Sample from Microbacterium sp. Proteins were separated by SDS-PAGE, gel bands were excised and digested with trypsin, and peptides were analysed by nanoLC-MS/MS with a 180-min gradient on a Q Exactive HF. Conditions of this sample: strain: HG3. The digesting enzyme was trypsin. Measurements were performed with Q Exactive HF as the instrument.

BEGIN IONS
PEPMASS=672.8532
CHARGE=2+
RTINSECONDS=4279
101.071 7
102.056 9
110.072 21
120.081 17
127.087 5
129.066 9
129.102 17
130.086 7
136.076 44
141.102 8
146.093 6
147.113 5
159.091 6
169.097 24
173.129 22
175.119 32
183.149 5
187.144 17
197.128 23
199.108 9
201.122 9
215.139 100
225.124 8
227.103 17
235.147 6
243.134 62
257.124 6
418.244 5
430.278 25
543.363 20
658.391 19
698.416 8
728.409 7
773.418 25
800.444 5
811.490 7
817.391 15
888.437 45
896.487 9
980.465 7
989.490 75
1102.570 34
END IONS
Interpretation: ELLTDDDIAALR [secure]
Calculated mass: 1343.6933 Da | Precursor mass error: -1.0 ppm | Intensity explained: 57% | Bonds covered: 8 of 11 | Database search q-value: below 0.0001 | Order taken from the database: E1-L2, A9-L11
Peak annotations:
102.056: a1
175.119: y1
215.139: a2
225.124: b2-18
243.134: b2
430.278: y4
543.363: y5
658.391: y6
773.418: y7
888.437: y8
989.490: y9
1102.570: y10